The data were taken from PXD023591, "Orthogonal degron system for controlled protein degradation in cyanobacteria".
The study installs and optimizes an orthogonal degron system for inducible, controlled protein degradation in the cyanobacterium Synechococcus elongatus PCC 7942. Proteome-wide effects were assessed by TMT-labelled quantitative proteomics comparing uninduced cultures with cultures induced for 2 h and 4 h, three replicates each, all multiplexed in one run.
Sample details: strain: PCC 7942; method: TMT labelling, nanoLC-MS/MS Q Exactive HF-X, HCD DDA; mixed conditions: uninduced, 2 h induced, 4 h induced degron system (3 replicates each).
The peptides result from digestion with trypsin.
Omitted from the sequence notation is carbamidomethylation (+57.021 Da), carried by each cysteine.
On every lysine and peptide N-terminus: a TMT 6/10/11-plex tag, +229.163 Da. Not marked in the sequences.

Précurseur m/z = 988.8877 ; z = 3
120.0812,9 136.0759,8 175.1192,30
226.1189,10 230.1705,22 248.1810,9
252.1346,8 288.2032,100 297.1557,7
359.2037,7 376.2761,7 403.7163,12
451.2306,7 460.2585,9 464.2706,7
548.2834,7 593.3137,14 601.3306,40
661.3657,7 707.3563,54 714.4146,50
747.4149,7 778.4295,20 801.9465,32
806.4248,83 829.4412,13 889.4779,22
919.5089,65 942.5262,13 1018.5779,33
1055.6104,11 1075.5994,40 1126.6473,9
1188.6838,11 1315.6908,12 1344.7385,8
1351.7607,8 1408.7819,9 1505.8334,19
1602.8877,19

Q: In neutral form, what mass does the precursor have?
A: The calculation (m/z − 1.00728) × 3 returns 2963.641 Da.

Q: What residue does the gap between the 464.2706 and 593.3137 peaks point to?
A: It works out to 129.0431, which fits glutamate (E) (residue mass 129.0426).

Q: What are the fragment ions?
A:
ion	m/z
y1	175.1192
y2	288.2032
y5	601.3306
y6	714.4146
y7	829.4412
y8	942.5262
y9	1055.6104
y10	1126.6473
y12	1351.7607
y13	1408.7819
y14	1505.8334
y15	1602.8877
y15²⁺	801.9465
b2	464.2706
b3	593.3137
b4	707.3563
b5	806.4248
b6	919.5089
b7	1018.5779
b8	1075.5994
b9	1188.6838
b11-H2O	1344.7385
a5	778.4295
internal PQ	226.1189
internal PPG	252.1346
internal PQA	297.1557
internal PGPQA	451.2306
internal PPGPQA	548.2834
imm F	120.0812
intact tag	230.1705

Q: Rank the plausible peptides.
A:
* SFENVLVGISSPPGPQALIDIPTDIR - 99%

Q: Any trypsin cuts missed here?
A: None.

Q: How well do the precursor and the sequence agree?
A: m/z (calc) = 988.8796; error = +8.2 ppm.

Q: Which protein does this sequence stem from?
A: DUF1400 domain-containing protein (Synpcc7942_0391, Q31R96), residues 278 to 303.

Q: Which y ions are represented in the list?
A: y1, y2, y5, y6, y7, y8, y9, y10, y12, y13, y14 and y15.